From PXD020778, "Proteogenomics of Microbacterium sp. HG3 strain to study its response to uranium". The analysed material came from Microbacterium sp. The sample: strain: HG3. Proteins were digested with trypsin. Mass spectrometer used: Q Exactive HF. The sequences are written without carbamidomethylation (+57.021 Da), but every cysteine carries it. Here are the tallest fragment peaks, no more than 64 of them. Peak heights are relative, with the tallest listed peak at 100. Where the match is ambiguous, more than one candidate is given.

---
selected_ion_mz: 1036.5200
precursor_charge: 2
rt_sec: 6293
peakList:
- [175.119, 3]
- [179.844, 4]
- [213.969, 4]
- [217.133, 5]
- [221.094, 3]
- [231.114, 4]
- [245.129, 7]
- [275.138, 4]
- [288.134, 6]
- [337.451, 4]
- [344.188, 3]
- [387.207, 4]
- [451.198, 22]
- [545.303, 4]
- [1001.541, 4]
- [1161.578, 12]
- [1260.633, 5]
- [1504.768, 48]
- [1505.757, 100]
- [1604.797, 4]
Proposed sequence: YGFTVPFVCGATNLGEALR
Conf.: probable, 90%
Elemental formula: C94H142N24O27S; Calculated mass: 2071.0197 Da; Cleavages seen: 7 of 18; Neutral mass: 2071.025 Da
Labelled peaks: 1504.768 (y14), 451.198 (b4-H2O), 1161.578 (y11), 245.129 (PF internal), 217.133 (PF-CO internal), 1260.633 (y12), 1001.541 (y10), 545.303 (y5), 175.119 (y1), 221.094 (b2)